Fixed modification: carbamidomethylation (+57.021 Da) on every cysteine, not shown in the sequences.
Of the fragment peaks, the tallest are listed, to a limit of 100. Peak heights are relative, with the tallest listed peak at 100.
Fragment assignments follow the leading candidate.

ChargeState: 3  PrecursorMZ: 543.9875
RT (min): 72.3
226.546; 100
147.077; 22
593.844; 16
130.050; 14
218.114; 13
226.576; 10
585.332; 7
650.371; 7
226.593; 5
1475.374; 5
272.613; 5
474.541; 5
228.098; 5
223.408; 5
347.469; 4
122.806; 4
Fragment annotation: 147.077 (y1 +Q) | 218.114 (y2 +A) | 593.844 (b10++) | 650.371 (b11++ +I) | 130.050 (y1-NH3) | 585.332 (b10-NH3++)
Proposed peptides:
- LKRPYGPFLNIIAQ	90%
Modifications: none; Formula: C78H124N20O18; Precursor error: +0.3 ppm; Share of listed intensity explained: 34%; Backbone bonds with an ion: 4 of 13; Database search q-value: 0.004; Peptide ends: one end was not made by the enzyme; Order not shown by the fragments: L1-N10

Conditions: Experimental condition: organism: Fervidobacterium sp; strain: DSM 21710; genome: CP126500. The peptides result from digestion with trypsin. Acquired on Orbitrap Exploris 480.